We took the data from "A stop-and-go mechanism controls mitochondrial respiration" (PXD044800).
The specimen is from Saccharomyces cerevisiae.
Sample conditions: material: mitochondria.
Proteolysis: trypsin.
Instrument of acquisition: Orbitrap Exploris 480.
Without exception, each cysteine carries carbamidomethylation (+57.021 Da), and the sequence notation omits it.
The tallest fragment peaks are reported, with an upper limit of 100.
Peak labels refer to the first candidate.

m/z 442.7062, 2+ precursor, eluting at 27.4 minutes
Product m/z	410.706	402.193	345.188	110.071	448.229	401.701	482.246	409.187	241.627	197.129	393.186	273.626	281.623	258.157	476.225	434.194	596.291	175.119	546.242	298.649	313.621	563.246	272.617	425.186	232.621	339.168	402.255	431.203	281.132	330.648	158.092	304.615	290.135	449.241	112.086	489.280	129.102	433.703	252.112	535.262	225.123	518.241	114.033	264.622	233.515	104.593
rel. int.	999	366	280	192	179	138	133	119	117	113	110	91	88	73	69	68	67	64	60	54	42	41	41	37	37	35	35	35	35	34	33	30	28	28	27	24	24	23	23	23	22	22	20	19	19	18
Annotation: {"175.119": "y1 +R", "409.187": "y3 +SM(ox)", "546.242": "y4 +H", "273.626": "y4²⁺", "330.648": "y5²⁺ +N", "225.123": "b2 +(pyro)-QL", "339.168": "b3 +N", "476.225": "b4 +H", "158.092": "y1-NH3", "258.157": "y2-CH4SO", "345.188": "y3-CH4SO", "482.246": "y4-CH4SO", "241.627": "y4-CH4SO²⁺", "264.622": "y4-H2O²⁺", "596.291": "y5-CH4SO", "298.649": "y5-CH4SO²⁺", "197.129": "a2", "448.229": "a4", "410.706": "precursor-CH4SO²⁺", "433.703": "precursor-H2O²⁺", "434.194": "precursor-NH3²⁺", "110.071": "imm. H", "112.086": "imm. R-NH3"}
Best candidate: (pyro)-QLNHSM(ox)R
Reliability: 0.99
Modifications: cyclisation to pyroglutamate on the N-terminus and oxidation on M6
Molecular formula: C35H57N13O12S
Share of listed intensity explained: 69%
Bonds covered: 4 of 6
Protein's organism: Saccharomyces cerevisiae
Precursor neutral mass: 883.398 Da
Residues whose order the peaks leave open: Q1-L2, S5-M6